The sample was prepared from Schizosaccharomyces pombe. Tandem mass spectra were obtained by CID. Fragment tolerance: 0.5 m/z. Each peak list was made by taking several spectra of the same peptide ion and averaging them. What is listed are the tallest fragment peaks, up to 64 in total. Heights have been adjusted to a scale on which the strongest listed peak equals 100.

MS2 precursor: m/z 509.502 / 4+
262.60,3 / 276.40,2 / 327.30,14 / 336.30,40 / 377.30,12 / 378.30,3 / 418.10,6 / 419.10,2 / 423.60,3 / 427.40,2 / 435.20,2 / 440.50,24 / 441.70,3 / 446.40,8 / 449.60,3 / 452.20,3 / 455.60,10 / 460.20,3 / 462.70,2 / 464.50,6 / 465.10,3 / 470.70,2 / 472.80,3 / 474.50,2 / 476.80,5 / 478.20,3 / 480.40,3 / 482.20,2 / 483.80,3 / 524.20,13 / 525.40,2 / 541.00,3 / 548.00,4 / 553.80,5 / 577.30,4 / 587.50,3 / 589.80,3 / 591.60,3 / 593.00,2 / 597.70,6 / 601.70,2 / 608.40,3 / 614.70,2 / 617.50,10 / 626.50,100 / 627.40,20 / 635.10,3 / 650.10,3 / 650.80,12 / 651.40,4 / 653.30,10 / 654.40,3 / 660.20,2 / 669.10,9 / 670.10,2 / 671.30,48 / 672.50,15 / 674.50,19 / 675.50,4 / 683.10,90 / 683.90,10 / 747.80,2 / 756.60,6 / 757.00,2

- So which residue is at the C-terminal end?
  Residue: arginine (R).

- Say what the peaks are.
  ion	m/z
y5++	336.30
y3+	377.30
y3+ isotope	378.30
b12+++	455.60
y4+	524.20
b11-H2O++	617.50
b11++	626.50
y5-H2O+	653.30
y5-H2O+ isotope	654.40
y5+	671.30
b12++	683.10

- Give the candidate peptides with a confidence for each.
  LHYGHPDFLNGIFM(+15.99)TTR
Confidence: 0.99

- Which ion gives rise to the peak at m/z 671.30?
  The ion observed at m/z 671.30 is y5+. It represents the last 5 residues (FMTTR), charge 1+.

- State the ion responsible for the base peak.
  For m/z 626.50, the assignment is b11++: the first 11 residues (LHYGHPDFLNG), charge 2+.

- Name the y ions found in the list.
  y3, y4 and y5.